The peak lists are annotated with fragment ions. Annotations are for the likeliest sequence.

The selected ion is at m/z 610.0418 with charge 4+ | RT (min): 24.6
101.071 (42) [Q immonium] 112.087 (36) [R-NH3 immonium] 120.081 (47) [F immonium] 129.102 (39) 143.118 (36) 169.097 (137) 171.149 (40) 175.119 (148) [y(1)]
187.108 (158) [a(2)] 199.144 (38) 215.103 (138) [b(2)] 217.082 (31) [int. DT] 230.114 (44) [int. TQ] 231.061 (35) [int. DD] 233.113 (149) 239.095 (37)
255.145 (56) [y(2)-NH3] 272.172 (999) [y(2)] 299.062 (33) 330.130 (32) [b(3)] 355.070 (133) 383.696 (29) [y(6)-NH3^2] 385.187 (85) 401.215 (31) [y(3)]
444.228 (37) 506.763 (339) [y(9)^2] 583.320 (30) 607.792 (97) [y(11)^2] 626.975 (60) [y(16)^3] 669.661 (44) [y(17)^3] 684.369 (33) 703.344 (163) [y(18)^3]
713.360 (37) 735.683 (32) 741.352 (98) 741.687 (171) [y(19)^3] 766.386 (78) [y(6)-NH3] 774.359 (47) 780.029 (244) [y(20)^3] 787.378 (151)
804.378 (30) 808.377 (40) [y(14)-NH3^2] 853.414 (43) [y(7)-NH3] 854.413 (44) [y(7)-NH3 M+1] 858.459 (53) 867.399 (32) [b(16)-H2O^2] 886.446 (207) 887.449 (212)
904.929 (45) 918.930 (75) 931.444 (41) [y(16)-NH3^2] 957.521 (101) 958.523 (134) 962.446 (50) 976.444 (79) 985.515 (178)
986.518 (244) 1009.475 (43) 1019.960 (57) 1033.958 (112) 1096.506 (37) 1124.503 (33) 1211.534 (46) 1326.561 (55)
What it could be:
- VDDTQFVRFDSDAASPREEPR (99%)
PTMs: none
Chemical formula: C103H157N31O38
Calculated monoisotopic mass: 2436.1306 Da
Mass error: +3.1 ppm
Cleavages seen: 10 of 20
Neutral mass: 2436.138 Da

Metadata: Sample source (organism): Homo sapiens. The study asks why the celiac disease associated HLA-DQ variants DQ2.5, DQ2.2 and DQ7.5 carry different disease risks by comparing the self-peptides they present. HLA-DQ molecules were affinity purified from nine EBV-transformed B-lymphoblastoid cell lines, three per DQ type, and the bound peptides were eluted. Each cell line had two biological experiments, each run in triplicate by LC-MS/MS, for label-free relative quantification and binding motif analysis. Conditions of this sample: strain: EBV-transformed B-lymphoblastoid cell line; material: cells; medium: RPMI with 10% fetal calf serum; extract: HLA-DQ bound peptides, anti-DQ affinity purification and acid elution; method: nano-LC C18, Q Exactive data-dependent acquisition, positive mode. MS/MS fragmentation: HCD.